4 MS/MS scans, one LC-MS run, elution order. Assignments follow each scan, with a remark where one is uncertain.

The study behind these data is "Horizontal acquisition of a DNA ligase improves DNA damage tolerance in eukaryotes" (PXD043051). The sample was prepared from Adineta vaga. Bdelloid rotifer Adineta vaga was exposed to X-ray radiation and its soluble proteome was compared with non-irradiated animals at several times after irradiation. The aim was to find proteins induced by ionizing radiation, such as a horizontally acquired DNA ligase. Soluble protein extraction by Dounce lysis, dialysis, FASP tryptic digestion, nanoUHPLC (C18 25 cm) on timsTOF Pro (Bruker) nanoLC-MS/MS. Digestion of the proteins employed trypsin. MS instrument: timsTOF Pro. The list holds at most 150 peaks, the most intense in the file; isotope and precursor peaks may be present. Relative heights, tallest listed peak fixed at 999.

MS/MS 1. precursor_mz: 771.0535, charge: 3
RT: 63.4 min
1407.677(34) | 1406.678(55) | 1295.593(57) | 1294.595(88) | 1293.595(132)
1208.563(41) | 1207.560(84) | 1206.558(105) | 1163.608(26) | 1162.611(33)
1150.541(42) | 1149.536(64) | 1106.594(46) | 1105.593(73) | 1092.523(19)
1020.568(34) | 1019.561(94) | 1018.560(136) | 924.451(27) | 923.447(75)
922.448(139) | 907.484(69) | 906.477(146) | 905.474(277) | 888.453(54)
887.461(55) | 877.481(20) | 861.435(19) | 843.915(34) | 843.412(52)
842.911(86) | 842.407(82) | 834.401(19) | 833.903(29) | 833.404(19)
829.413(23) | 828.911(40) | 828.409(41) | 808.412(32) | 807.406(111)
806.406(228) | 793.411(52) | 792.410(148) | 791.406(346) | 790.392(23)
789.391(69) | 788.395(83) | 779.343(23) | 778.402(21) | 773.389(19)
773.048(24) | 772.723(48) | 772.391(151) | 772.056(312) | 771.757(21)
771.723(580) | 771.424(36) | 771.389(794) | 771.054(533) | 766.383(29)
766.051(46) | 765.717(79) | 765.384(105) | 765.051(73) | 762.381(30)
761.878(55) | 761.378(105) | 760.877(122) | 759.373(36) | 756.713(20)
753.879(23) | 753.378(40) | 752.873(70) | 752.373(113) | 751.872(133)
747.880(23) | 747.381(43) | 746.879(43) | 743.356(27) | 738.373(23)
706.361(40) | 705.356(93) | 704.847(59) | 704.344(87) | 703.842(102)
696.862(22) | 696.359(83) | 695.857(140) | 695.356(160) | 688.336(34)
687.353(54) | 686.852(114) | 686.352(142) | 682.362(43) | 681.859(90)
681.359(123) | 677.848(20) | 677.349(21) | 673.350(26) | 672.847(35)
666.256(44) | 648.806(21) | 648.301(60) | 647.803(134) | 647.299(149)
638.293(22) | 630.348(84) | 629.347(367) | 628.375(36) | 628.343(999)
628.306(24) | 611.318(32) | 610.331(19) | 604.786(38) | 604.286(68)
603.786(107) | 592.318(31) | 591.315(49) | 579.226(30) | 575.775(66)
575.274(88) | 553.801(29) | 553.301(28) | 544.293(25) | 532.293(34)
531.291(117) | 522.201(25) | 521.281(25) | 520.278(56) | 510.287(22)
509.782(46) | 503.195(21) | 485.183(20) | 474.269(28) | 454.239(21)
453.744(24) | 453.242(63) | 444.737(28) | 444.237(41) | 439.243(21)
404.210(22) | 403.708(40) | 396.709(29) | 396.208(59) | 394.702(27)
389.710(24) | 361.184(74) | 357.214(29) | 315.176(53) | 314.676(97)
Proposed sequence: KDLYANTVLSGGT(-h2o)SMYPGIADR 0.50 / KDLYANTVLSGGTS(-h2o)MYPGIADR 0.35 / something else 0.15
The peaks do not settle the modification site.
Interpreted peaks under the best match: y6²⁺ = 314.676 | y6²⁺+i = 315.176 | b3 = 357.214 | y3 = 361.184 | b7-H2O²⁺ = 394.702 | y7²⁺ = 396.208 | y7²⁺+i = 396.709 | b7²⁺ = 403.708 | b7²⁺+i = 404.210 | b8-H2O²⁺ = 444.237 | b8-H2O²⁺+i = 444.737 | b8²⁺ = 453.242 | b8²⁺+i = 453.744 | y4 = 474.269 | b9²⁺ = 509.782 | b9²⁺+i = 510.287 | b4 = 520.278 | b4+i = 521.281 | y5 = 531.291 | y5+i = 532.293 | b10-H2O²⁺ = 544.293 | b10²⁺ = 553.301 | b10²⁺+i = 553.801 | y11²⁺ = 575.274 | y11²⁺+i = 575.775 | b5 = 591.315 | b5+i = 592.318 | y12²⁺ = 603.786 | y12²⁺+i = 604.286 | y12²⁺+2i = 604.786 | y6-NH3 = 611.318 | y6 = 628.343 | y6+i = 629.347 | y6+2i = 630.348 | y13-H2O²⁺ = 638.293 | y13²⁺ = 647.299 | y13²⁺+i = 647.803 | y13²⁺+2i = 648.301 | y13²⁺+3i = 648.806 | b14-H2O²⁺ = 686.352 | b14-H2O²⁺+i = 686.852 | b14-H2O²⁺+2i = 687.353 | b6-NH3 = 688.336 | b14²⁺ = 695.356 | b14²⁺+i = 695.857 | b14²⁺+2i = 696.359 | b14²⁺+3i = 696.862 | y14²⁺ = 703.842 | y14²⁺+i = 704.344 | y14²⁺+2i = 704.847 | b6 = 705.356 | b6+i = 706.361 | b15-H2O²⁺ = 751.872 | b15-H2O²⁺+i = 752.373 | b15-H2O²⁺+2i = 752.873 | b15-H2O²⁺+3i = 753.378 | b15²⁺ = 760.877 | b15²⁺+i = 761.378 | b15²⁺+2i = 761.878 | b15²⁺+3i = 762.381 | p-H2O³⁺ = 765.051 | p-H2O³⁺+i = 765.384 | p-H2O³⁺+2i = 765.717 | p-H2O³⁺+3i = 766.051 | p³⁺ = 771.054 | p³⁺+i = 771.389 | p³⁺+2i = 771.723 | p³⁺+3i = 772.056 | b7-H2O = 788.395 | y7 = 791.406 | y7+i = 792.410 | y7+2i = 793.411 | b7 = 806.406 | b7+i = 807.406 | b7+2i = 808.412 | b16-H2O²⁺ = 833.404 | b16-NH3²⁺ = 833.903 | b16-NH3²⁺+i = 834.401 | b16²⁺ = 842.407 | b16²⁺+i = 842.911 | b16²⁺+2i = 843.412 | b16²⁺+3i = 843.915 | a8 = 877.481 | b8-H2O = 887.461 | b8-NH3 = 888.453 | b8 = 905.474 | b8+i = 906.477 | b8+2i = 907.484 | y8 = 922.448 | y8+i = 923.447 | y8+2i = 924.451 | b9 = 1018.560 | b9+i = 1019.561 | b9+2i = 1020.568 | y10 = 1092.523 | b10 = 1105.593 | b10+i = 1106.594 | y11 = 1149.536 | y11+i = 1150.541 | b11 = 1162.611 | b11+i = 1163.608 | y12 = 1206.558 | y12+i = 1207.560 | y12+2i = 1208.563 | y13 = 1293.595 | y13+i = 1294.595 | y13+2i = 1295.593 | y14 = 1406.678 | y14+i = 1407.677

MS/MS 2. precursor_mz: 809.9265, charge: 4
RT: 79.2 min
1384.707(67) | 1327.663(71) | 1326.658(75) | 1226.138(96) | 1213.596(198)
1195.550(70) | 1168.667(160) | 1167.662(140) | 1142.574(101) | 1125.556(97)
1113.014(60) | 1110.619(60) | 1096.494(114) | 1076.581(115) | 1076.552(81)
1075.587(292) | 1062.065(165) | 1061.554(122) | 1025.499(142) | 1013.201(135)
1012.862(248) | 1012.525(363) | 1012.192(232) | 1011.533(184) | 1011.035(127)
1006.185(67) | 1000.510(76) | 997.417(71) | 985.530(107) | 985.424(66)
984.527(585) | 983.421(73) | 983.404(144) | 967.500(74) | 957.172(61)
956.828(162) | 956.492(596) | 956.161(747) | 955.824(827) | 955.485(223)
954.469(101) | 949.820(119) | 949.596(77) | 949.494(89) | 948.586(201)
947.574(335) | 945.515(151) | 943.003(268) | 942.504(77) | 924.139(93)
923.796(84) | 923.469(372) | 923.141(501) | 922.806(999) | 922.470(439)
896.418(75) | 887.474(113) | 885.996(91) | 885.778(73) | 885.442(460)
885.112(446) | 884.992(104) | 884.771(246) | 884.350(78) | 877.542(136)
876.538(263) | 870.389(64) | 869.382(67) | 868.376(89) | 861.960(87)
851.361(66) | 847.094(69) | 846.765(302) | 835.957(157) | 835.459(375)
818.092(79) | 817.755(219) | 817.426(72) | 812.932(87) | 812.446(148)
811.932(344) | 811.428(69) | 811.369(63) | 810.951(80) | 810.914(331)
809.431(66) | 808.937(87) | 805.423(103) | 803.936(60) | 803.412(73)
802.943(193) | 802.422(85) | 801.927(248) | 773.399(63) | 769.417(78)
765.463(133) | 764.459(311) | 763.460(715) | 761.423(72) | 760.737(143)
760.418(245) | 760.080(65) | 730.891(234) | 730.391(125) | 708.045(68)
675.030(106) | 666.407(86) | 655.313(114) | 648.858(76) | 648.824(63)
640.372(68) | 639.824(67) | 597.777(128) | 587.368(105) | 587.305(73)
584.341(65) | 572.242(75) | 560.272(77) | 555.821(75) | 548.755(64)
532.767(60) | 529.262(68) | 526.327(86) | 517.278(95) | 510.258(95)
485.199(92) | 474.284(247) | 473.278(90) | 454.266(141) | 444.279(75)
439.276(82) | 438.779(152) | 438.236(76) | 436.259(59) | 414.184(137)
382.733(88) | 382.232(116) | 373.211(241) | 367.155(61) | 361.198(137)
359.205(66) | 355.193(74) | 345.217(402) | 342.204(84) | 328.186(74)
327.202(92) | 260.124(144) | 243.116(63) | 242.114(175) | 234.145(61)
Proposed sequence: TTGIVLDSGDGVTHDVPIYEGYALPH(cam)AILR 0.70 / something else 0.30
Interpreted peaks: b3-H2O = 242.114 | b3-H2O+i = 243.116 | b3 = 260.124 | int VLD = 328.186 | a4 = 345.217 | b4-H2O = 355.193 | b4 = 373.211 | y6²⁺ = 382.232 | y6²⁺+i = 382.733 | y7²⁺ = 438.779 | b5-H2O = 454.266 | int VPIY = 473.278 | y8²⁺ = 474.284 | y9²⁺ = 555.821 | int PIYEG = 560.272 | y10²⁺ = 584.341 | y11²⁺ = 648.858 | y5 = 666.407 | y18³⁺ = 708.045 | y12²⁺ = 730.391 | y20³⁺ = 760.080 | y6 = 763.460 | y6+i = 764.459 | y6+2i = 765.463 | b8-H2O = 769.417 | p-H2O⁴⁺ = 805.423 | y22³⁺ = 817.426 | y14²⁺ = 835.459 | y14²⁺+i = 835.957 | y7 = 876.538 | y7+i = 877.542 | y24³⁺ = 884.771 | y15²⁺ = 884.992 | y24³⁺+i = 885.112 | y24³⁺+2i = 885.442 | y24³⁺+3i = 885.778 | b26³⁺ = 922.470 | b26³⁺+i = 922.806 | b26³⁺+2i = 923.141 | b26³⁺+3i = 923.469 | y16²⁺ = 942.504 | y8 = 947.574 | y26³⁺ = 955.485 | y17²⁺ = 1011.035 | y17²⁺+i = 1011.533 | y28³⁺ = 1012.192 | y28³⁺+i = 1012.525 | y28³⁺+2i = 1012.862 | y28³⁺+3i = 1013.201 | y18²⁺ = 1061.554 | y18²⁺+i = 1062.065 | y10 = 1167.662 | y10+i = 1168.667 | y24²⁺ = 1326.658

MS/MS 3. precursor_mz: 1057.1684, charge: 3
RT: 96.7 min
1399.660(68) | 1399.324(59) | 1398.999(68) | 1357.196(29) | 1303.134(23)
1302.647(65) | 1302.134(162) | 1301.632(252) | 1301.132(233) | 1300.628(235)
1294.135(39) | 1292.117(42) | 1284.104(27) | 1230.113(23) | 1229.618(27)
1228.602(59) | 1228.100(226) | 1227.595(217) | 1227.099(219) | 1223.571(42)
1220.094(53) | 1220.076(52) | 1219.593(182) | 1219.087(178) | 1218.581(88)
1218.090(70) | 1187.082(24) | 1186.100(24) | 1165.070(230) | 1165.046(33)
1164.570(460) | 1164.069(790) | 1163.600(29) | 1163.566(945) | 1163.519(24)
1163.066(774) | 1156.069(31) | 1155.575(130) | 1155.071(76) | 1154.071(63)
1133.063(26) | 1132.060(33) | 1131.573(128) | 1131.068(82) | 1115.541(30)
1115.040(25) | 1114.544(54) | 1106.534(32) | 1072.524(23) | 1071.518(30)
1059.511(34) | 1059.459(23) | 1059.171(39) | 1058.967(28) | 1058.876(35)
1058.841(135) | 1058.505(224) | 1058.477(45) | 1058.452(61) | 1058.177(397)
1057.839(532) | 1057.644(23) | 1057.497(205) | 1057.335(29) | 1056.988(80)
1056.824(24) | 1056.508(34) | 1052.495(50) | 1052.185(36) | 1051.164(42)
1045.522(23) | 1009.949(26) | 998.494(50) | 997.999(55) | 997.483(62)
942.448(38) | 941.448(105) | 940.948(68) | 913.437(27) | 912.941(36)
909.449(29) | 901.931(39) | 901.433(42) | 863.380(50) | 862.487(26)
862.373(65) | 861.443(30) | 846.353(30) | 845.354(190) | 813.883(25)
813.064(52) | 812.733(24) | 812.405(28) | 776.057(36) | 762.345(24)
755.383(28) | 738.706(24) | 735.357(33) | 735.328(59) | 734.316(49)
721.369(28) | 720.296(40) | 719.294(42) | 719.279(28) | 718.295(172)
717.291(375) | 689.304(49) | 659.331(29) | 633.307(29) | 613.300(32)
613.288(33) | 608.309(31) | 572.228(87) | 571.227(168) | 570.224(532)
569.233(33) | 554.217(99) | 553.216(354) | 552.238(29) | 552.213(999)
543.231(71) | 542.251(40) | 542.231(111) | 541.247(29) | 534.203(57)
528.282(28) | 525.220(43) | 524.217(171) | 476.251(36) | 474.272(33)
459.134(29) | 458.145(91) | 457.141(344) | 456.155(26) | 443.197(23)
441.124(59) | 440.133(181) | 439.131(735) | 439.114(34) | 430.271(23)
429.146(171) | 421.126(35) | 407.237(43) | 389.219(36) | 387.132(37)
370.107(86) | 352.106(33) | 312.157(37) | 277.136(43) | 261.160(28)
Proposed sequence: C(pyrocam)PESLFQPSFLGMEVAGIHETTFNSIM(ox)K 0.70 / something else 0.30
Interpreted peaks: int LF = 261.160 | b3 = 370.107 | y3-H2O = 389.219 | y3 = 407.237 | a4 = 429.146 | b4-H2O = 439.131 | b4-H2O+i = 440.133 | b4 = 457.141 | b4+i = 458.145 | y4-H2O = 476.251 | a5 = 542.231 | a5+i = 543.231 | b5-H2O = 552.213 | b5-H2O+i = 553.216 | b5-H2O+2i = 554.217 | b5 = 570.224 | b5+i = 571.227 | b5+2i = 572.228 | y5 = 608.309 | int PSFLGM = 633.307 | b6 = 717.291 | b6+i = 718.295 | b6+2i = 719.294 | b6+3i = 720.296 | y6 = 755.383 | b7 = 845.354 | b7+i = 846.353 | y17²⁺ = 940.948 | y17²⁺+i = 941.448 | y18²⁺ = 997.483 | p-H2O³⁺ = 1051.164 | y20²⁺ = 1114.544 | y20²⁺+i = 1115.040 | y20²⁺+2i = 1115.541 | y21-CH4SO²⁺ = 1131.068 | y21-CH4SO²⁺+i = 1131.573 | y21-H2O²⁺ = 1154.071 | y21²⁺ = 1163.066 | y21²⁺+i = 1163.566 | y21²⁺+2i = 1164.069 | y21²⁺+3i = 1164.570 | y22-H2O²⁺ = 1218.090 | y22-H2O²⁺+i = 1218.581 | y22-H2O²⁺+2i = 1219.087 | y22-H2O²⁺+3i = 1219.593 | y10 = 1223.571 | y22²⁺ = 1227.099 | y22²⁺+i = 1227.595 | y22²⁺+2i = 1228.100 | y22²⁺+3i = 1228.602 | y23-NH3²⁺ = 1292.117 | y23²⁺ = 1300.628 | y23²⁺+i = 1301.132 | y23²⁺+2i = 1301.632 | y23²⁺+3i = 1302.134 | y24²⁺ = 1357.196

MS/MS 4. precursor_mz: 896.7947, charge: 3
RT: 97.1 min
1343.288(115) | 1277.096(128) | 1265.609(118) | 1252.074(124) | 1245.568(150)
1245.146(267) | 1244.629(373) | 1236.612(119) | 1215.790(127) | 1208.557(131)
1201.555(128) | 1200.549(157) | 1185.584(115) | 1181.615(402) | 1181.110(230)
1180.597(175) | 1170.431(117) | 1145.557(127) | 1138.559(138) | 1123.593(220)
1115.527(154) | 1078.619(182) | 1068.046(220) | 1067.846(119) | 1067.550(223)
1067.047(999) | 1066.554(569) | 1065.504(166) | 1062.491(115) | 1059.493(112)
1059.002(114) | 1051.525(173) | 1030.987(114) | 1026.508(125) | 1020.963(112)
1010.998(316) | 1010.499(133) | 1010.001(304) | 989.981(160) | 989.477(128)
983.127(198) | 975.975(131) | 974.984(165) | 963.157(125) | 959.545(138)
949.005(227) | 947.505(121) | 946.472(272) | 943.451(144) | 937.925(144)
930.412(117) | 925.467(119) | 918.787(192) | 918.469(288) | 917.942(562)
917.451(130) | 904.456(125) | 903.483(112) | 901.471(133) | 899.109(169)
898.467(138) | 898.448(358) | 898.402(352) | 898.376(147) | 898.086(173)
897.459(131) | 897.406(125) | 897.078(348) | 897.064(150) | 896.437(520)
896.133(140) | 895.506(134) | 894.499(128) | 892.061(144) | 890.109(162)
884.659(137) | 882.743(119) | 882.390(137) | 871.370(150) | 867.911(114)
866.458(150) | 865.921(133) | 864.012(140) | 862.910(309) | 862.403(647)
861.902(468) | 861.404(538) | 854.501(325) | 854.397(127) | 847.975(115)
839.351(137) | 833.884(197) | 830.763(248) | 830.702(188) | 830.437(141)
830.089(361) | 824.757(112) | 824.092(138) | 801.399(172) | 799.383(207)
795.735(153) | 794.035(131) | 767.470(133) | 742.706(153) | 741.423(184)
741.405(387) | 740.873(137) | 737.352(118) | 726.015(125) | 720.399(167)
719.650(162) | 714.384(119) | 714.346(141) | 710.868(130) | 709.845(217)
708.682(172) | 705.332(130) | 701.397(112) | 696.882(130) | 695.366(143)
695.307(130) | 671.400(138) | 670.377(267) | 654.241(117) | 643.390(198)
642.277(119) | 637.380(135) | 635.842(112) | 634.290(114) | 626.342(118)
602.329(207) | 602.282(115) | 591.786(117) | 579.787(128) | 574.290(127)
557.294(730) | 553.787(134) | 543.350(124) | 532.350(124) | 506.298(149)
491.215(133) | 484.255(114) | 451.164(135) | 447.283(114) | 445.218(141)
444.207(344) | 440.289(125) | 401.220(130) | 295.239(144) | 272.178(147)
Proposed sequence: SLQDIIAILGMDELSDDDK(cam)LTVAR 0.25 / something else 0.75
Interpreted peaks: b4 = 444.207 | b5 = 557.294 | y10-H2O²⁺ = 579.787 | b6 = 670.377 | y12²⁺ = 709.845 | b7 = 741.423 | y22³⁺ = 830.089 | b8 = 854.501 | y15²⁺ = 861.404 | y15²⁺+i = 861.902 | y15²⁺+2i = 862.403 | y15²⁺+3i = 862.910 | y16²⁺ = 917.942 | y18²⁺ = 1010.001 | y18²⁺+i = 1010.499 | y18²⁺+2i = 1010.998 | b19²⁺ = 1065.504 | y19²⁺ = 1066.554 | y19²⁺+i = 1067.047 | y19²⁺+2i = 1067.550 | y19²⁺+3i = 1068.046 | y21²⁺ = 1180.597 | y22²⁺ = 1244.629